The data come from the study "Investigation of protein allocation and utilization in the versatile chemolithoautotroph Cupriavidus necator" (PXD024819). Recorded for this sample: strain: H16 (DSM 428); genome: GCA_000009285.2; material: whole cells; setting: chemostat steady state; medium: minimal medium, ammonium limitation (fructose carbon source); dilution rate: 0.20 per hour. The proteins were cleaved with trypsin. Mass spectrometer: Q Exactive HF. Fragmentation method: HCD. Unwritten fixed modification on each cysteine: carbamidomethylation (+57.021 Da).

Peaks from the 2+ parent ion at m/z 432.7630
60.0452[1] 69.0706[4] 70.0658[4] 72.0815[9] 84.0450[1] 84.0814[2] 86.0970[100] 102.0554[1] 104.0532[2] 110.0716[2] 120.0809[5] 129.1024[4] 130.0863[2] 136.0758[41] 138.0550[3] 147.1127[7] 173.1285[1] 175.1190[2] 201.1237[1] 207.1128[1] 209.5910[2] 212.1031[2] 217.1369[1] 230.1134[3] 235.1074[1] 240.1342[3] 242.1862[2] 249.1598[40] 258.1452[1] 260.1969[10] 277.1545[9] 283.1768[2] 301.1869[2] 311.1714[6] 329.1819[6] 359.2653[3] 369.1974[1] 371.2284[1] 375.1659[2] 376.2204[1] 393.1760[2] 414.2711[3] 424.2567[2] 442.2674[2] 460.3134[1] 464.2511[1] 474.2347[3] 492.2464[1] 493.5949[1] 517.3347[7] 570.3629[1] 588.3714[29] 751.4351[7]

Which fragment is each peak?
y1 (147.1127), y2 (260.1969), y3 (359.2653), y4 (460.3134), y5 (517.3347), y6 (588.3714), y7 (751.4351), y7++ (376.2204), b2 (277.1545), y1-H2O (129.1024), y1-NH3 (130.0863), y2-H2O (242.1862), y6-H2O (570.3629), a2 (249.1598), int(TV-CO) (173.1285), int(TV) (201.1237), int(YA-CO) (207.1128), int(AGT-H2O) (212.1031), int(AGT) (230.1134), int(YA) (235.1074), int(GTV-H2O) (240.1342), int(GTV) (258.1452), int(AGTV) (329.1819), int(GTVL) (371.2284), int(YAGT) (393.1760), imm. V (72.0815), imm. K-NH3 (84.0814), imm. L/I (86.0970), imm. Y (136.0758)

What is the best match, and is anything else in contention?
IYAGTVLK
Conf.: 0.99

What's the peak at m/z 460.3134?
m/z 460.3134 = y4; the last 4 residues (TVLK), charge 1+.